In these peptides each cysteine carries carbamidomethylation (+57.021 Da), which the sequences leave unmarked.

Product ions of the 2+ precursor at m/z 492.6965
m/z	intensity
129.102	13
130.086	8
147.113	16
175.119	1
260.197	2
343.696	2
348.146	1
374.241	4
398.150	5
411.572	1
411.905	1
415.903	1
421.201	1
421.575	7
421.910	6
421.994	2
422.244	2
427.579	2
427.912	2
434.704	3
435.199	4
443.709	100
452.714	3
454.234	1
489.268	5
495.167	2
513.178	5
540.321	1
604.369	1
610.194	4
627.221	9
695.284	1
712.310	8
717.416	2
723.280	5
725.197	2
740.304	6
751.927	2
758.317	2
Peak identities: y1-H2O = 129.10; y1-NH3 = 130.09; y1 = 147.11; y2 = 260.20; parent-H3PO4^2+ = 443.71; b5-H3PO4 = 627.22; b5 = 725.20; b6-H3PO4 = 740.30; y6-H3PO4 = 758.32
ID: KS[Phospho]Y[Phospho]DALK
How sure: 0.99
Monoisotopic mass: 983.3766 Da
Precursor mass error: +1.8 ppm
Bonds covered: 2 of 6

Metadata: Organisms in this study: Saccharomyces cerevisiae and Homo sapiens. Recorded on Orbitrap Fusion Lumos.